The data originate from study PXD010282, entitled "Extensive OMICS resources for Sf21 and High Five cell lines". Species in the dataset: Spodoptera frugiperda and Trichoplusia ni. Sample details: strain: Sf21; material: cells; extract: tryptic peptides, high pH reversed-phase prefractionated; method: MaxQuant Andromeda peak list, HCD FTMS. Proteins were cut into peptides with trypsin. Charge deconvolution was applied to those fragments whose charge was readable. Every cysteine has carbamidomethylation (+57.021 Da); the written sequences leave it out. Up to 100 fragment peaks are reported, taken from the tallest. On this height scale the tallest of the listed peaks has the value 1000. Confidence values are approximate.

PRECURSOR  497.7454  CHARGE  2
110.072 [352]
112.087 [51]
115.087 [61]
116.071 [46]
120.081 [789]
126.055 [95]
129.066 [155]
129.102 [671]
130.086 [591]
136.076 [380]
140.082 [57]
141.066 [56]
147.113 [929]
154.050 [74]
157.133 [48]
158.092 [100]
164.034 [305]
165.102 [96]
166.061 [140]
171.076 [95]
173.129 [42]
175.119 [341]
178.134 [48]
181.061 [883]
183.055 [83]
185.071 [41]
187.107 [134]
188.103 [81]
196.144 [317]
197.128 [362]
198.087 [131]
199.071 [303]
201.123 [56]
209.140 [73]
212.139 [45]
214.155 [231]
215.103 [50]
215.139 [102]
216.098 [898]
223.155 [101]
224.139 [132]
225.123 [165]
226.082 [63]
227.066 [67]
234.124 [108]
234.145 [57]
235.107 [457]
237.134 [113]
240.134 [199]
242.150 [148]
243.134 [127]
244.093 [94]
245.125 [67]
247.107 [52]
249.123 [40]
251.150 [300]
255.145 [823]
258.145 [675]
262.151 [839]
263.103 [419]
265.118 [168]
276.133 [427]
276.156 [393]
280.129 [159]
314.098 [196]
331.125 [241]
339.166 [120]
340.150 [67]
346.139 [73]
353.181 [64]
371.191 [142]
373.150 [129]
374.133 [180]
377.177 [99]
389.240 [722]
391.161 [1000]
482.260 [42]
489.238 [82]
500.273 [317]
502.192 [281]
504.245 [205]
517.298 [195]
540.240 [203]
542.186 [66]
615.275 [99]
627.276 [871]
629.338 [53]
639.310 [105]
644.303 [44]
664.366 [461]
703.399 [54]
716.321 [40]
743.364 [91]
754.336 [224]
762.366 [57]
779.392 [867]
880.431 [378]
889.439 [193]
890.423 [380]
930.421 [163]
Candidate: SQDFQLEK (99%)
Elemental formula: C43H67N11O16; Intensity explained: 44%; Measured neutral mass: 993.476 Da; Stretches of unproven order: S1-Q2
Identified fragments: {"147.113": "y1+", "276.156": "y2+", "389.240": "y3+", "517.298": "y4+", "664.366": "y5+", "779.392": "y6+", "216.098": "b2+", "331.125": "b3+", "129.102": "y1-H2O+", "130.086": "y1-NH3+", "258.145": "y2-H2O+", "500.273": "y4-NH3+", "762.366": "y6-NH3+", "889.439": "y7-H2O+", "890.423": "y7-NH3+", "198.087": "b2-H2O+", "199.071": "b2-NH3+", "314.098": "b3-NH3+", "188.103": "a2+", "353.181": "int(QLE-H2O)", "371.191": "int(QLE)", "391.161": "int(QDF)", "504.245": "int(DFQL)", "120.081": "imm(F)"}